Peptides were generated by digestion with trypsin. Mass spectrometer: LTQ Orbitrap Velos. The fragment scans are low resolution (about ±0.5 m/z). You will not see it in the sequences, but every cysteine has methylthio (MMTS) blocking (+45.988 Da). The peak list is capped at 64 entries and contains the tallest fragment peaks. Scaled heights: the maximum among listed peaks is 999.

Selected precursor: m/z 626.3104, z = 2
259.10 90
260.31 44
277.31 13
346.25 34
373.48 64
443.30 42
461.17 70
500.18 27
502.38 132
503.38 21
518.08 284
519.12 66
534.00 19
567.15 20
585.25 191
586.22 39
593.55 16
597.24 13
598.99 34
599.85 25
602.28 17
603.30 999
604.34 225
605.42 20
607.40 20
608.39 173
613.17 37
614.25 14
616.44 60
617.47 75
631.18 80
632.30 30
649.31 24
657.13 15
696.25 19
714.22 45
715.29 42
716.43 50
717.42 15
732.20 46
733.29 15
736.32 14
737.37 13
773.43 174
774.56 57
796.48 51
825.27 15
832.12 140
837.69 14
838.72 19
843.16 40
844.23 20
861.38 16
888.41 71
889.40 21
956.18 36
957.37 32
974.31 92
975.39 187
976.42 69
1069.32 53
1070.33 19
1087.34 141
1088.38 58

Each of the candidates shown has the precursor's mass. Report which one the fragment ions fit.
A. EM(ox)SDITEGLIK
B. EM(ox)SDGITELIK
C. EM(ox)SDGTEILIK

(B)
Matched b and y ions stand at 6 for A, 10 for B and 7 for C.

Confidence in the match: 99%
What each peak is: 502.38: y4 | 603.30: y5 | 716.43: y6 | 773.43: y7 | 888.41: y8 | 975.39: y9 | 649.31: b6 | 585.25: y5-H2O | 259.10: b2-H2O | 346.25: b3-H2O | 461.17: b4-H2O | 518.08: b5-H2O | 631.18: b6-H2O | 732.20: b7-H2O | 974.31: b9-H2O | 1087.34: b10-H2O | 503.38: y4 M+1 | 519.12: b5-H2O M+1 | 604.34: y5 M+1 | 632.30: b6-H2O M+1 | 717.42: y6 M+1 | 733.29: b7-H2O M+1 | 774.56: y7 M+1 | 889.40: y8 M+1 | 976.42: y9 M+1 | 1088.38: b10-H2O M+1